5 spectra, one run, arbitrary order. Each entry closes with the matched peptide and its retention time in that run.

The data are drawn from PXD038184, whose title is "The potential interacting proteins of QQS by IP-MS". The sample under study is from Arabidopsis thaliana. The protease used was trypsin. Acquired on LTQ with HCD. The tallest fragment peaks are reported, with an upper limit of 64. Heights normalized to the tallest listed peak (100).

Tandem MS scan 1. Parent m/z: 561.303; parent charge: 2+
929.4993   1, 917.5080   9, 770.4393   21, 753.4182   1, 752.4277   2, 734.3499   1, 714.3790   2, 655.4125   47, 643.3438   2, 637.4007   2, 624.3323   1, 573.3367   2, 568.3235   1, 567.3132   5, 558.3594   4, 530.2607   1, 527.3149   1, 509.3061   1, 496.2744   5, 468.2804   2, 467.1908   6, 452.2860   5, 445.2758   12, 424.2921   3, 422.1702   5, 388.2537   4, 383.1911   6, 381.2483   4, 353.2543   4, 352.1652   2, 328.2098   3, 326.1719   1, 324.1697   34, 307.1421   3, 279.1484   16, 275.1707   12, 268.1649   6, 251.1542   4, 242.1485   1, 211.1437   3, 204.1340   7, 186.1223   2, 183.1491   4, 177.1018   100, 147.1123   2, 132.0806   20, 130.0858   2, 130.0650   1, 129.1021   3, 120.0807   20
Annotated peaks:
  147.1123 y1 +K
  204.1340 y2 +G
  275.1707 y3 +A
  388.2537 y4 +L
  445.2758 y5 +G
  558.3594 y6 +L
  655.4125 y7 +P
  328.2098 y7(2+)
  770.4393 y8 +D
  917.5080 y9 +F
  352.1652 b2 +(cam)-FF
  467.1908 b3 +D
  734.3499 b6 +PLG
  129.1021 y1-H2O
  130.0858 y1-NH3
  186.1223 y2-H2O
  752.4277 y8-H2O
  753.4182 y8-NH3
  177.1018 a1
  324.1697 a2
  183.1491 internal-PL-CO
  211.1437 internal-PL
  242.1485 internal-GLA
  268.1649 internal-PLG
  326.1719 internal-DPL
  381.2483 internal-PLGL
  383.1911 internal-DPLG
  452.2860 internal-PLGLA
  509.3061 internal-PLGLAG
  120.0807 imm F
Potential peptides:
#1 (cam)-FFDPLGLAGK: 0.85
#2 another sequence or form: 0.15
Eluted at 26.8 min

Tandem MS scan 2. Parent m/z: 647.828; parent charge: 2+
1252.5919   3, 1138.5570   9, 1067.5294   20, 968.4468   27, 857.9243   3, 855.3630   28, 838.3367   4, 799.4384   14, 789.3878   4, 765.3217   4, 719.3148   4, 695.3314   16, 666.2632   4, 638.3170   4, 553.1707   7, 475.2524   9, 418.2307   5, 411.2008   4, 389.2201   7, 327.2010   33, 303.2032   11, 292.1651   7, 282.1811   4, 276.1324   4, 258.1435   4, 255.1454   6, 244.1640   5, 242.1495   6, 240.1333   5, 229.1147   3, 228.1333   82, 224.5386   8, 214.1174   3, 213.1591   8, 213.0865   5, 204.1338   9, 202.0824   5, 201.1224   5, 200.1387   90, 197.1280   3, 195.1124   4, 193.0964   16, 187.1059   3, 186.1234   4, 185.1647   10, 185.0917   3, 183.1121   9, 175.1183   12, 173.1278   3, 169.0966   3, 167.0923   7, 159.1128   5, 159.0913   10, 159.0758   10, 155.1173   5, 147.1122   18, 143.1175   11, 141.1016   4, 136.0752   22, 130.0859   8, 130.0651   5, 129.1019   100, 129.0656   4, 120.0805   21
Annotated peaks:
  147.1122 y1 +K
  204.1338 y2 +G
  303.2032 y3 +V
  418.2307 y4 +D
  475.2524 y5 +G
  638.3170 y6 +Y
  695.3314 y7 +G
  855.3630 y8 +C(cam)
  968.4468 y9 +I
  1067.5294 y10 +V
  1138.5570 y11 +A
  228.1333 b2 +(cam)-VA
  327.2010 b3 +V
  130.0859 y1-NH3
  186.1234 y2-H2O
  187.1059 y2-NH3
  838.3367 y8-NH3
  129.1019 a1
  200.1387 a2
  185.1647 internal-VI-CO
  213.1591 internal-VI
  136.0752 imm Y
Potential peptides:
#1 (cam)-VAVIC(cam)GYGDVGK: 0.85
#2 another sequence or form: 0.15
Eluted at 18.6 min

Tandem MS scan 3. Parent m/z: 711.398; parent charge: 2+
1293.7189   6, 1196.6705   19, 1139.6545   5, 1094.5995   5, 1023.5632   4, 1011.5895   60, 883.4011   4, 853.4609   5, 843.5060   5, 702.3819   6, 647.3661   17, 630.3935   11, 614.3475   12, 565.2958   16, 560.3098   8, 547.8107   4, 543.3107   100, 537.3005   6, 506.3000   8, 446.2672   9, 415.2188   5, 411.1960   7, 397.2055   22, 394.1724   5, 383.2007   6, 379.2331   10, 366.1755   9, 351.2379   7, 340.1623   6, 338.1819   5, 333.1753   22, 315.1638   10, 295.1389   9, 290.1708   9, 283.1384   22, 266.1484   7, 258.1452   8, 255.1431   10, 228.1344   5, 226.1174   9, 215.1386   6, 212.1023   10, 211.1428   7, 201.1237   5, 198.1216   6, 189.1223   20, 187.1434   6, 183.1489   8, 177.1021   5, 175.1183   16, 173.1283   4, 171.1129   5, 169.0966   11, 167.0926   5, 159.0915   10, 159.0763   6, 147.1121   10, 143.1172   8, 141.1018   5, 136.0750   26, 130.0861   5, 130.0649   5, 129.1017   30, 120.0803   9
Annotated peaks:
  175.1183 y1 +R
  446.2672 y4 +AIS
  630.3935 y6 +AI
  843.5060 y8 +NV
  1011.5895 y10 +PA
  506.3000 y10(2+)
  1139.6545 y12 +GA
  1196.6705 y13 +G
  1293.7189 y14 +P
  647.3661 y14(2+)
  226.1174 b2 +(cam)-AP
  283.1384 b3 +G
  340.1623 b4 +G
  411.1960 b5 +A
  198.1216 a2
  255.1431 a3
  383.2007 a5
  702.3819 parent-H2O(2+)
  212.1023 internal-PGG
Potential peptides:
#1 (cam)-APGGAPANVAIAISR: 0.85
#2 another sequence or form: 0.15
Eluted at 19.9 min

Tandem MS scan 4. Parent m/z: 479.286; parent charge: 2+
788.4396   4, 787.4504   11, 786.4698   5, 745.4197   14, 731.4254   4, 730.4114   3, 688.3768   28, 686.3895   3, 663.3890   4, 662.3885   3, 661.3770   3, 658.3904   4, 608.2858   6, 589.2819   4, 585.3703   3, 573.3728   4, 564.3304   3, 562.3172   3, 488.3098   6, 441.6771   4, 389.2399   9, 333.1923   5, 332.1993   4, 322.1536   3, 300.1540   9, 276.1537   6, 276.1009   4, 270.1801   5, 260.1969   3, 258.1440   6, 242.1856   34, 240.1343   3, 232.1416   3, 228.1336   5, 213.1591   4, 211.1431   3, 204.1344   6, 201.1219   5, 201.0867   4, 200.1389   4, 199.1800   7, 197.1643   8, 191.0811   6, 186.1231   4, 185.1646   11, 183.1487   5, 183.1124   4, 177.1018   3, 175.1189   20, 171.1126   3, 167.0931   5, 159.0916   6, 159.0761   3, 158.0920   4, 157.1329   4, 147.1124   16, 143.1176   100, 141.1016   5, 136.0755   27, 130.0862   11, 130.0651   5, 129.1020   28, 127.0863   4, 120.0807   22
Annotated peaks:
  147.1124 y1 +K
  276.1537 y2 +E
  389.2399 y3 +L
  488.3098 y4 +V
  688.3768 y6 +AE
  787.4504 y7 +V
  171.1126 b1 +(cam)-L
  270.1801 b2 +V
  129.1020 y1-H2O
  130.0862 y1-NH3
  258.1440 y2-H2O
  143.1176 a1
  242.1856 a2
  185.1646 internal-VL-CO
  201.0867 internal-AE
  213.1591 internal-VL
  300.1540 internal-VAE
Potential peptides:
#1 (cam)-LVAEVLEK: 0.85
#2 another sequence or form: 0.15
Eluted at 19.3 min

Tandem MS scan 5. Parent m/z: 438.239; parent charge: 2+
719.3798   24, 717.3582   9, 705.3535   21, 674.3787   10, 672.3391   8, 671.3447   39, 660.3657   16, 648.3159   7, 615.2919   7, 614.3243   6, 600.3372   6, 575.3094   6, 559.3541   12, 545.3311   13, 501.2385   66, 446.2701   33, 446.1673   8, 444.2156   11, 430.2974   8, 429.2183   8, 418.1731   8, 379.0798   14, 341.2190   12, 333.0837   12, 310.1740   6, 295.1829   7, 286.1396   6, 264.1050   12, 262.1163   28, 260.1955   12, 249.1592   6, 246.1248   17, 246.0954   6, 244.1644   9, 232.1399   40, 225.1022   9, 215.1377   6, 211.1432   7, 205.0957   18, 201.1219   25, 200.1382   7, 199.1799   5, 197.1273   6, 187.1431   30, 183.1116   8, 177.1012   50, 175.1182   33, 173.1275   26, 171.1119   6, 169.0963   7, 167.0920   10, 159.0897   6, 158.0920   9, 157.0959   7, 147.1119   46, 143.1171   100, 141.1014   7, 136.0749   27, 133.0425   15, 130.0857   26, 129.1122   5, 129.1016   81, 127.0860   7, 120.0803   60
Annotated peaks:
  147.1119 y1 +K
  260.1955 y2 +L
  430.2974 y4 +GI
  545.3311 y5 +D
  705.3535 y6 +C(cam)
  171.1119 b1 +(cam)-I
  446.1673 b3 +C(cam)D
  129.1016 y1-H2O
  130.0857 y1-NH3
  143.1171 a1
  418.1731 a3
  286.1396 internal-DGI
  333.0837 internal-C(cam)DG
  133.0425 imm C(cam)
Potential peptides:
#1 (cam)-IC(cam)DGILK: 0.90
Eluted at 16.8 min